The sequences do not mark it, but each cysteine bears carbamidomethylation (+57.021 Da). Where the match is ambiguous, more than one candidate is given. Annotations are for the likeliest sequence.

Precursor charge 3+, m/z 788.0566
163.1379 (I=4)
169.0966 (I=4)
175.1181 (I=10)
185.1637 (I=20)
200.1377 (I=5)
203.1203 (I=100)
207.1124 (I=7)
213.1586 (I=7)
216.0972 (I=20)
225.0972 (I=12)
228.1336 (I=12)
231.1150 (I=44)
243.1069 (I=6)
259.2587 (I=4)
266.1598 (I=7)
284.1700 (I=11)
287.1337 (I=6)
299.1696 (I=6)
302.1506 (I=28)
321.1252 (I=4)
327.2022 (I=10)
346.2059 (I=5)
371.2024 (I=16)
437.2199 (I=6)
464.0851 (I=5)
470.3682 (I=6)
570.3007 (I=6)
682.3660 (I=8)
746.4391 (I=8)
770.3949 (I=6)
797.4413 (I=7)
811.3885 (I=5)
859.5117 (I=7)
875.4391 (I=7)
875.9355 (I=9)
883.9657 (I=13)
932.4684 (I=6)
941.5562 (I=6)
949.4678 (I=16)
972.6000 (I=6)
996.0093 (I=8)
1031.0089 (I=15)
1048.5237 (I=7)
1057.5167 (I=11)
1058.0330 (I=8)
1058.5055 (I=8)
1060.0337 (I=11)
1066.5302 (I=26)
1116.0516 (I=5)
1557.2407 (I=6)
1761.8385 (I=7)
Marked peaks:
- internal NI-CO, 200.1377
- a2, 203.1203
- internal QS, 216.0972
- internal SH, 225.0972
- internal NI, 228.1336
- b2, 231.1150
- y2-H2O, 266.1598
- y2, 284.1700
- internal AQS, 287.1337
- internal LAN, 299.1696
- b3, 302.1506
- y3, 371.2024
- y5, 570.3007
- y14++, 770.3949
- y7, 797.4413
- y16-NH3++, 875.4391
- y16-NH3++ isotope, 875.9355
- y16++, 883.9657
- b17++, 932.4684
- y17++, 949.4678
- y18++, 1031.0089
- y19-H2O++, 1057.5167
- y19-NH3++, 1058.0330
- y19++, 1066.5302
- y20++, 1116.0516
Call: MVAYMNITDRADLANLAQSHK
Confidence in the match: 99%
Formula: C100H164N30O32S2
Calculated mass: 2361.1569 Da
Matched intensity: 68%
Organism: Nitrospira moscoviensis
Order not shown by the fragments: N6-I7, T8-A14, N15-L16, H20-K21

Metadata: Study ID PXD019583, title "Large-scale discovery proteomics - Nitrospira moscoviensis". Source species: Nitrospira moscoviensis. Sample details: run type: fraction series; strain: M-1; genome: NZ_CP011801.1; material: cells; medium: NOB mineral salts medium with nitrite; setting: membrane bioreactor, steady state; extract: soluble protein fraction, high pH reversed-phase fractionated; fraction: high pH fraction 6. Digestion enzyme: trypsin. The instrument was Q Exactive.